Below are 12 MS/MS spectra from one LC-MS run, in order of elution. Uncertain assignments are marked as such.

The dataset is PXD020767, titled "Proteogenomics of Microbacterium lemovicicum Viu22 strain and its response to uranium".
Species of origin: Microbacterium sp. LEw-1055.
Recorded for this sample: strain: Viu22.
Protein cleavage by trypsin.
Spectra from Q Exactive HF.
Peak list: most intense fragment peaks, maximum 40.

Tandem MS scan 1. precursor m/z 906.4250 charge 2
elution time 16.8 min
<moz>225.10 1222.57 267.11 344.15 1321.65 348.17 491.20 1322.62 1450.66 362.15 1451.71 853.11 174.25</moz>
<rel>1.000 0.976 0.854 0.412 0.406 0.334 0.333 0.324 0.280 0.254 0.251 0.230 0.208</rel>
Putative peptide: SHHEVGTGGQQEINYR
How sure: 0.90
Chemical formula: C75H114N26O27 | Calculated monoisotopic mass: 1810.8347 Da | Measured neutral mass: 1810.835 Da | Order not shown by the fragments: S1-H2, G6-R16
What each peak is:
- 1222.57: y11
- 1321.65: y12
- 225.10: b2
- 362.15: b3
- 491.20: b4
- 344.15: b3-H2O
- 267.11: internal-HE

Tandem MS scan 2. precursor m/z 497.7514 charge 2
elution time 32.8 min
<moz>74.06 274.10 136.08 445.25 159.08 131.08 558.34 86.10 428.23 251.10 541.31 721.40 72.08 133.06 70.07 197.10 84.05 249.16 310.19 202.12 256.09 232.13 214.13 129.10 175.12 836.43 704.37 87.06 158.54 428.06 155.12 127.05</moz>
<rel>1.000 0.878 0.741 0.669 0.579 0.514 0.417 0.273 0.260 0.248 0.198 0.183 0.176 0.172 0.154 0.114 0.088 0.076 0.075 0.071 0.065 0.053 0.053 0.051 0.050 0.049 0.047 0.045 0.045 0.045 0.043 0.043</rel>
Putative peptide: TGDYLGRVN
How sure: 0.99
Chemical formula: C42H67N13O15 | Calculated monoisotopic mass: 993.4880 Da | Measured neutral mass: 993.488 Da | Order not shown by the fragments: T1-G2, G6-R7
What each peak is:
- 133.06: y1
- 232.13: y2
- 445.25: y4
- 558.34: y5
- 721.40: y6
- 836.43: y7
- 159.08: b2
- 274.10: b3
- 428.23: y4-NH3
- 541.31: y5-NH3
- 704.37: y6-NH3
- 256.09: b3-H2O
- 74.06: a1
- 131.08: a2
- 214.13: internal-GR
- 72.08: immonium V
- 86.10: immonium L/I
- 87.06: immonium N
- 136.08: immonium Y

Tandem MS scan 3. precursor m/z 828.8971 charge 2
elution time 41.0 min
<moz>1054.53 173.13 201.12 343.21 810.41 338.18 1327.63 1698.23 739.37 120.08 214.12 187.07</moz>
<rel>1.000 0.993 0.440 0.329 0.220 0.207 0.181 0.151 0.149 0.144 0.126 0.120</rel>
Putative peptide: SLESGEPFASGKEYR
How sure: 0.90
Chemical formula: C72H109N19O26 | Calculated monoisotopic mass: 1655.7791 Da | Measured neutral mass: 1655.780 Da | Order not shown by the fragments: S1-L2, S4-E6, P7-F8, S10-E13, Y14-R15
What each peak is:
- 338.18: y2
- 739.37: y6
- 810.41: y7
- 1054.53: y9
- 1327.63: y12
- 201.12: b2
- 173.13: a2
- 187.07: internal-GE
- 120.08: immonium F

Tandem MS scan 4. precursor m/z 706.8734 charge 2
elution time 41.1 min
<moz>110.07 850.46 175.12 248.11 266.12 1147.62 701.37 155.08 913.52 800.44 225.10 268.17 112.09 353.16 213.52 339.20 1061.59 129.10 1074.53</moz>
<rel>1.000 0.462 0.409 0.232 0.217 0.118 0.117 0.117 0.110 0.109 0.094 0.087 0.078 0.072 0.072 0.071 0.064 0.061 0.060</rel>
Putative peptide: GAHSFLVVANAGNR
How sure: 0.90
Chemical formula: C61H97N21O18 | Calculated monoisotopic mass: 1411.7320 Da | Measured neutral mass: 1411.732 Da | Order not shown by the fragments: G1-H3, V8-N13
What each peak is:
- 175.12: y1
- 701.37: y7
- 800.44: y8
- 913.52: y9
- 1147.62: y11
- 266.12: b3
- 353.16: b4
- 248.11: b3-H2O
- 225.10: internal-HS
- 110.07: immonium H
- 112.09: immonium R-NH3

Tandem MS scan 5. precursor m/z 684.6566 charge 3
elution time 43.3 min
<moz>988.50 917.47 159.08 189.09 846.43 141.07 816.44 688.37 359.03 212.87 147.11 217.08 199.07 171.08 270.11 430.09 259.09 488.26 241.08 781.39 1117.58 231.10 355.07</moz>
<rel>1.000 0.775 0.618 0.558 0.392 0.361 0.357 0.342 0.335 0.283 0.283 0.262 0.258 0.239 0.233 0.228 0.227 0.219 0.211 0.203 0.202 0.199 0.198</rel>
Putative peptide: ASEEQDFEKAAGLRDEEK
How sure: 0.90
Chemical formula: C85H134N24O35 | Calculated monoisotopic mass: 2050.9443 Da | Measured neutral mass: 2050.948 Da | Order not shown by the fragments: A1-S2, E3-K9, G12-E17
What each peak is:
- 147.11: y1
- 846.43: y7
- 917.47: y8
- 988.50: y9
- 159.08: b2
- 141.07: b2-H2O
- 270.11: b3-H2O
- 189.09: internal-SE-CO
- 199.07: internal-SE-H2O
- 217.08: internal-SE
- 231.10: internal-EE-CO
- 241.08: internal-EE-H2O
- 259.09: internal-EE

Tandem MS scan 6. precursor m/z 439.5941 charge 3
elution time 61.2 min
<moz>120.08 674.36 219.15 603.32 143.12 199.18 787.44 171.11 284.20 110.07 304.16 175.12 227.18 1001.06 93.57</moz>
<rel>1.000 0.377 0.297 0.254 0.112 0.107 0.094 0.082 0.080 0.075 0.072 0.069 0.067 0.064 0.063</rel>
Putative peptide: VFGIILAGGEGKR
How sure: 0.85
Also possible: IFGIVLAGGEGKR (prob. 0.05)
More than one peptide fits the precursor and some of the fragments.
Chemical formula: C60H101N17O16 | Calculated monoisotopic mass: 1315.7612 Da | Measured neutral mass: 1315.760 Da | Order not shown by the fragments: V1-G3, G8-K12
What each peak is, assuming the first:
- 175.12: y1
- 603.32: y6
- 674.36: y7
- 787.44: y8
- 304.16: b3
- 219.15: a2
- 143.12: internal-GI-CO
- 171.11: internal-GI
- 199.18: internal-II-CO
- 227.18: internal-II
- 284.20: internal-GII
- 120.08: immonium F

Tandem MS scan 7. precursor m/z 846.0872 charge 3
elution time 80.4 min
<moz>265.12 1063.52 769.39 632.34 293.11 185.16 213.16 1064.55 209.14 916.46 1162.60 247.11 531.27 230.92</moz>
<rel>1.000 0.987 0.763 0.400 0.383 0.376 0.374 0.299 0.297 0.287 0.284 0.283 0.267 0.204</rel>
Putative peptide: EYFLQHVNQNTVFFHSLQER
How sure: 0.90
Chemical formula: C116H166N32O33 | Calculated monoisotopic mass: 2535.2295 Da | Measured neutral mass: 2535.240 Da | Order not shown by the fragments: E1-Y2, F3-T11, S16-R20
What each peak is:
- 632.34: y5
- 769.39: y6
- 916.46: y7
- 1063.52: y8
- 1162.60: y9
- 293.11: b2
- 265.12: a2
- 531.27: internal-VFFH

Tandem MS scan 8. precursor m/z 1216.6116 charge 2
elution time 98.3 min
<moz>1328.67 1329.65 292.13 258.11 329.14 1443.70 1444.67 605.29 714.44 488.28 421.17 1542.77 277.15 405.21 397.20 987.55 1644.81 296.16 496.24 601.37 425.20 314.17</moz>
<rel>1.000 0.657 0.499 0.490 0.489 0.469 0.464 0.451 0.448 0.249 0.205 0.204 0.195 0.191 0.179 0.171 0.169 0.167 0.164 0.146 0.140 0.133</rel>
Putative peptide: LYQEALATVDPDESADLLAQAAK
How sure: 0.90
Chemical formula: C106H170N26O39 | Calculated monoisotopic mass: 2431.2118 Da | Measured neutral mass: 2431.209 Da | Order not shown by the fragments: L1-Y2, E4-A5, L6-T8, P11-E13, S14-D16, A19-K23
What each peak is:
- 488.28: y5
- 601.37: y6
- 714.44: y7
- 987.55: y10
- 1328.67: y13
- 1443.70: y14
- 1542.77: y15
- 277.15: b2
- 405.21: b3
- 605.29: b5
- 258.11: internal-QE
- 292.13: internal-YQ
- 296.16: internal-EAL-H2O
- 314.17: internal-EAL
- 329.14: internal-QEA
- 421.17: internal-YQE

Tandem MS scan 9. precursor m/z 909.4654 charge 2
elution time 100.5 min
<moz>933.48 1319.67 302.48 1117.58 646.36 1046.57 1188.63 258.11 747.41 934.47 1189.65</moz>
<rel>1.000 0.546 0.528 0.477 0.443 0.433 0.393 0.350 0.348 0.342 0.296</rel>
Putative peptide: AAADAVMAAIGETPGAFVR
How sure: 0.90
Chemical formula: C79H128N22O25S | Calculated monoisotopic mass: 1816.9142 Da | Measured neutral mass: 1816.916 Da | Order not shown by the fragments: A1-V6, G11-E12, P14-R19
What each peak is:
- 646.36: y6
- 747.41: y7
- 933.48: y9
- 1046.57: y10
- 1117.58: y11
- 1188.63: y12
- 1319.67: y13
- 258.11: internal-AAD

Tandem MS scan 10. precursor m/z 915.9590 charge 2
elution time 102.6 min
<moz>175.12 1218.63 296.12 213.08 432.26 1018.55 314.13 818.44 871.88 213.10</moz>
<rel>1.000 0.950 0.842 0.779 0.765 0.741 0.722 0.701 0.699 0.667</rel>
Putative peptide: ADPDTLAETVSAIDASVR
How sure: 0.90
Chemical formula: C76H127N21O31 | Calculated monoisotopic mass: 1829.9007 Da | Measured neutral mass: 1829.903 Da | Order not shown by the fragments: A1-L6, A7-E8, T9-V10, S11-D14, A15-V17
What each peak is:
- 175.12: y1
- 432.26: y4
- 818.44: y8
- 1018.55: y10
- 1218.63: y12

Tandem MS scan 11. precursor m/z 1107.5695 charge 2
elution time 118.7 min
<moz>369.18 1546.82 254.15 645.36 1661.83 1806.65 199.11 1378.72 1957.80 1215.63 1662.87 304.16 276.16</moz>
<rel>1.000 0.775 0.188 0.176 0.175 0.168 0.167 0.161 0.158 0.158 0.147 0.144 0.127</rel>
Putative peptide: TPTPGVDPAYVSGLVDLVEER
How sure: 0.90
Chemical formula: C98H156N24O34 | Calculated monoisotopic mass: 2213.1216 Da | Measured neutral mass: 2213.124 Da | Order not shown by the fragments: T1-P2, T3-V6, P8-A9, Y10-D16, L17-E19, E20-R21
What each peak is:
- 304.16: y2
- 645.36: y5
- 1378.72: y12
- 1546.82: y14
- 1661.83: y15
- 199.11: b2
- 254.15: internal-PGV
- 369.18: internal-PGVD

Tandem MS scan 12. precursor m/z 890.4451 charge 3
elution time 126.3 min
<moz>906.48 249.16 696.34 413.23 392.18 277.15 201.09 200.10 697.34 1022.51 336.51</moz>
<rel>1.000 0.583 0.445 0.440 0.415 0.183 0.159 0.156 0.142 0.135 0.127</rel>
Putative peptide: LYDVAEFAAEVAQAAVDPIPADHTR
How sure: 0.60
Also possible: other (prob. 0.40)
Measured neutral mass: 2668.313 Da
What each peak is:
- 413.23: y3
- 696.34: y6
- 906.48: y8
- 277.15: b2
- 392.18: b3
- 249.16: a2
- 200.10: internal-AQ
- 201.09: internal-AE